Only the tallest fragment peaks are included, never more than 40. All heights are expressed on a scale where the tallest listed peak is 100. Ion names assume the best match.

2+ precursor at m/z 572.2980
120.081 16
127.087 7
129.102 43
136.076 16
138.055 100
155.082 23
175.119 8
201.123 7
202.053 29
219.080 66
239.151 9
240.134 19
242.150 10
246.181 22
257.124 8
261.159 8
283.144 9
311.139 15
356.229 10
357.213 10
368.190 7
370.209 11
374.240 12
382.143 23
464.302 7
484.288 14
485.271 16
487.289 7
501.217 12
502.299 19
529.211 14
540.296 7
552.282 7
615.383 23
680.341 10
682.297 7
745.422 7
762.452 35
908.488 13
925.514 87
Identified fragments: {"y2": 246.18, "y3": 374.24, "y4": 502.30, "y5": 615.38, "y6": 762.45, "y7": 925.51, "b2": 219.08, "b3": 382.14, "b4": 529.21, "y3-H2O": 356.23, "y3-NH3": 357.21, "y4-H2O": 484.29, "y4-NH3": 485.27, "y6-NH3": 745.42, "y7-NH3": 908.49, "b2-CH4SO": 155.08, "a4": 501.22, "precursor-CH4SO++": 540.30, "int(IQ)": 242.15, "int(QQ)": 257.12, "int(FI)": 261.16, "int(YF-CO)": 283.14, "int(YF)": 311.14, "int(IQQ)": 370.21, "int(YFIQ)": 552.28, "imm(F)": 120.08, "imm(Y)": 136.08}
Top hit: AM(+15.99)YFIQQKV
Confidence in the match: almost certain, 99%
Close rivals: none found
Monoisotopic mass: 1142.5794 Da
Mass error: +1.8 ppm
Cleavages seen: 6 of 8
Protein match: Epidermal growth factor receptor substrate 15-like 1 (EPS15L1, Q9UBC2)
Location: 336-344
Measured neutral mass: 1142.581 Da

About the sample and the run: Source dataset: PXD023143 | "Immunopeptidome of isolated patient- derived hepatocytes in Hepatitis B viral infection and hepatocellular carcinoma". The sample comes from Homo sapiens. Conditions of this sample: extract: HLA-I bound peptides (immunoprecipitation). Note that the peptides were measured with no protease digestion. Instrument and fragmentation method: Orbitrap Fusion Lumos, HCD.